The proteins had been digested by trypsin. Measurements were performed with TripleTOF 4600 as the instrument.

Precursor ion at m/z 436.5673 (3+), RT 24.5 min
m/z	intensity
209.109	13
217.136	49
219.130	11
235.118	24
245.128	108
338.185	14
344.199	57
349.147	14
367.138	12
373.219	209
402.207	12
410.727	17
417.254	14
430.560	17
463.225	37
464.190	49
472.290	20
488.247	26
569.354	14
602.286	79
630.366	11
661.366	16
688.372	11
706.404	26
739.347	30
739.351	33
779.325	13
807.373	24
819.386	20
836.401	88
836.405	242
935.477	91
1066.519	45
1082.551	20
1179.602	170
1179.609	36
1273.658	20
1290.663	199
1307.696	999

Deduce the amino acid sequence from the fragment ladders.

In neutral form, the 3+ precursor at m/z 436.5673 has a mass of 1306.680 Da.

The y ladder begins at 19.018 (water plus a proton) and is read from the C-terminus:
y(n) 488.247: +469.229 = a gap, left open
y(n) 602.286: +114.039 = N
y(n) 739.347: +137.061 = H
y(n) 836.401: +97.054 = P
y(n) 1082.551: +246.150 = a gap that could be F + V
y(n) 1179.602: +97.051 = P
From the final y ion to the whole peptide (MH+): 128.09 = K

Starting from a proton (1.007), the b series reads from the N-terminus:
b(n) 373.219: +372.212 = a gap, left open
b(n) 472.290: +99.071 = V
b(n) 569.354: +97.064 = P
b(n) 706.404: +137.050 = H
b(n) 935.477: +229.073 = a gap that could be D + N
Last b ion to MH+ minus water: 354.20 = a gap, left open

The complement of y 1082.551 lies 147.08 from b 373.219: F
The complement of y 488.247 lies 115.03 from b 935.477: D

These steps get as far as KPFVPHND[354.20], leaving the gaps open.

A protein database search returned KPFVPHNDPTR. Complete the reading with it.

PTR accounts for the 354.20 gap (calc. 354.202).
The whole peptide comes to 1306.678 Da, against 1306.680 measured.

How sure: 99%
Matched peaks: 344.199 -> int PFV | 367.138 -> int HND | 373.219 -> b3 | 402.207 -> b7-NH3 2+ | 410.727 -> b7 2+ | 430.560 -> precursor-H2O 3+ | 464.190 -> int PHND | 472.290 -> b4 | 488.247 -> y4 | 569.354 -> b5 | 602.286 -> y5 | 706.404 -> b6 | 739.347 -> y6 | 819.386 -> y7-NH3 | 836.401 -> y7 | 935.477 -> b8 | 1082.551 -> y9 | 1179.602 -> y10